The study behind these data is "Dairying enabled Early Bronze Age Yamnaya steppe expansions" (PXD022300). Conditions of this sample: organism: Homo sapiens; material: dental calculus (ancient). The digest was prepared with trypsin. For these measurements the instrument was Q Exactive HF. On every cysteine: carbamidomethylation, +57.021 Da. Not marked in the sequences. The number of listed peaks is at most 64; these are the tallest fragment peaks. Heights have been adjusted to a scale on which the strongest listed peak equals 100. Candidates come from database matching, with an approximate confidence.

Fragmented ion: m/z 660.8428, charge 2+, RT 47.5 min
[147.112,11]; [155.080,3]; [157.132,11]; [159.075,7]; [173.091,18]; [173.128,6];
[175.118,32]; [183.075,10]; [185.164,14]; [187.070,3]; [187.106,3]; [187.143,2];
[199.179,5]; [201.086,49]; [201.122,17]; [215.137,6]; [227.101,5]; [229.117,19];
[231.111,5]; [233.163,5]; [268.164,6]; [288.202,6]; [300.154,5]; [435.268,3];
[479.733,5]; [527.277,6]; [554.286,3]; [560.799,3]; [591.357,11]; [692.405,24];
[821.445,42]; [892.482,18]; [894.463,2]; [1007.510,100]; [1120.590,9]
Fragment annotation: {"int TG": 159.075, "a_2": 173.091, "y_1": 175.118, "b_2-H2O": 183.075, "int DA": 187.070, "b_2": 201.086, "int ID-CO": 201.122, "int ID": 229.117, "y_2": 288.202, "int AID": 300.154, "y_3": 435.268, "y_10(2+)": 560.799, "y_5": 591.357, "y_6": 692.405, "y_7": 821.445, "y_8": 892.482, "y_9": 1007.510, "y_10": 1120.590}
Likeliest peptide: EAIDAETGVFLR (near certain, 99%)
Modifications: none
Chemical formula: C58H93N15O20
Monoisotopic mass: 1319.6721 Da
Precursor error: -0.8 ppm
Matched intensity: 79%
Bond coverage: 9 of 11
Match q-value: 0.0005
Measured neutral mass: 1319.671 Da
Order not fixed by the main ion series: E1-A2, G8-V9